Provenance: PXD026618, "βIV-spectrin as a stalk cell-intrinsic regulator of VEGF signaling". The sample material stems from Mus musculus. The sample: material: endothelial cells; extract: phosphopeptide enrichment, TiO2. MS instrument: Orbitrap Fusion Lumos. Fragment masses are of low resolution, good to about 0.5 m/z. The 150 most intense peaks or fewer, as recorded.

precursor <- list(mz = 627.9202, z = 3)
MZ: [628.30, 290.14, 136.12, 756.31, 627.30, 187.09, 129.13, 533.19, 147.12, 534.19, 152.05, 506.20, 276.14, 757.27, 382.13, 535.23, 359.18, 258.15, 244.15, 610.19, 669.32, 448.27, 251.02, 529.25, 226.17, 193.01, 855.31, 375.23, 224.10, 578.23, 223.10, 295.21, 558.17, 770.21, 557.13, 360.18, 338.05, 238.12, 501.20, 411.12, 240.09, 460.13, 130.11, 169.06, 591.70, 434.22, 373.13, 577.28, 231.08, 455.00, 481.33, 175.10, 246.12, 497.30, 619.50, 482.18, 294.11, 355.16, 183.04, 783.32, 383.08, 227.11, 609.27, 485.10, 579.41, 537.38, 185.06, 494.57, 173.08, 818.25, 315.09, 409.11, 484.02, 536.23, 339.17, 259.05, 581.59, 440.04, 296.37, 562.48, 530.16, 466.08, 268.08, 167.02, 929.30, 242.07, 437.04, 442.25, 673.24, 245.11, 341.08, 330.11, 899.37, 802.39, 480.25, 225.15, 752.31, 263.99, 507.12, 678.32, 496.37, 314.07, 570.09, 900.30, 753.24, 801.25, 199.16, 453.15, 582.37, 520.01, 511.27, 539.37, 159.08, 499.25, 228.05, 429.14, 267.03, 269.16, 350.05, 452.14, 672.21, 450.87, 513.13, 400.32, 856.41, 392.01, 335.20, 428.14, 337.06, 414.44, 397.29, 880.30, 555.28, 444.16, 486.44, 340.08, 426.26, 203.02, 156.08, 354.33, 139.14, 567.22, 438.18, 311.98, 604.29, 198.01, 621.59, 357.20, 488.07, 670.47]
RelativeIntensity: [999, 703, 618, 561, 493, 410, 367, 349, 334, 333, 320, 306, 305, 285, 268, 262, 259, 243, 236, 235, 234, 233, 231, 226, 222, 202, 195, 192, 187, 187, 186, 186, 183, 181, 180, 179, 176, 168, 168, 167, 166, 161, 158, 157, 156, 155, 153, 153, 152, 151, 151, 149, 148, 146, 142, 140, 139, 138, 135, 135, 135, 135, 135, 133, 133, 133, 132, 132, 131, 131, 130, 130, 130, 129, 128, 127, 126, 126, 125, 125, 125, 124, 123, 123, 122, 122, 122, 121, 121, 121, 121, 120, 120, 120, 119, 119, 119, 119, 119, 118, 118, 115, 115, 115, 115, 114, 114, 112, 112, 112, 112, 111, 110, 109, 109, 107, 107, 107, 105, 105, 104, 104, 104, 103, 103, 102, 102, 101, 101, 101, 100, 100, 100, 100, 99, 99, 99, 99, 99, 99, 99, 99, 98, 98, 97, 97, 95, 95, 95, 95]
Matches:
1. DKDS[+79.9663]EDEQVSYMVEK - 0.99
Molecular formula: C74H117N18O35PS
Backbone bonds with an ion: 9 of 14
Source protein: E3 ubiquitin-protein ligase DZIP3 (Dzip3, Q7TPV2)
Protein positions: 672-686
Organism: Mus musculus
Ion assignments: 129.13 y1-H2O, 136.12 imm. Y, 147.12 y1, 244.15 b2, 276.14 y2, 359.18 b3, 375.23 y3, 428.14 b4-H3PO4 or y7(2+), 506.20 y4, 507.12 y4 M+1, 669.32 y5, 670.47 y5 M+1, 672.21 b6-H3PO4, 756.31 y6, 757.27 y6 M+1, 770.21 b6